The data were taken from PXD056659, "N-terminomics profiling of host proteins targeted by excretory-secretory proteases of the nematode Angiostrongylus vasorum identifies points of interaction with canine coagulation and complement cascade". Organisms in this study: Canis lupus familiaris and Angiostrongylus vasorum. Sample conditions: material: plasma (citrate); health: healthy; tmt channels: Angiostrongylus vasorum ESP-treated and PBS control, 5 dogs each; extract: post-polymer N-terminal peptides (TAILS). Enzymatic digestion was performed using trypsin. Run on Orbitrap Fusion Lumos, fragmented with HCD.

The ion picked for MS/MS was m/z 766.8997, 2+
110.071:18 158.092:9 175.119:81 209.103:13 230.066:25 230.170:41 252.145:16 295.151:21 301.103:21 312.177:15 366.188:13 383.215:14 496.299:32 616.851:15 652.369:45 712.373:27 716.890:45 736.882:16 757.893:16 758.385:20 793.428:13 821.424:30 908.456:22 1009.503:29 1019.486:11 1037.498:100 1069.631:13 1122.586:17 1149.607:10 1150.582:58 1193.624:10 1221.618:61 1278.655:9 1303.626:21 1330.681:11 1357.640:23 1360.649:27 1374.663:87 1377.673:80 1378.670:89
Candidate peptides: {"[+229.1629]-EAYK[+100.0160]SEIAHR": 0.90}
Modifications: a TMT 6/10/11-plex tag on the N-terminus and succinylation on K4 | Calculated mass: 1531.7834 Da | Error: +1.0 ppm | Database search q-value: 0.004 | Stretches of unproven order: E1-K4
Peak labels: 175.119 [y1], 312.177 [y2], 383.215 [y3], 496.299 [y4], 712.373 [y6], 821.424 [b4], 908.456 [b5], 1037.498 [b6], 1150.582 [b7], 1221.618 [b8], 158.092 [y1-NH3], 295.151 [y2-NH3], 366.188 [y3-NH3], 1019.486 [b6-H2O], 793.428 [a4], 1009.503 [a6], 1122.586 [a7], 1193.624 [a8], 757.893 [p-H2O++], 758.385 [p-NH3++], 209.103 [internal AH], 110.071 [immonium H], 230.170 [intact tag]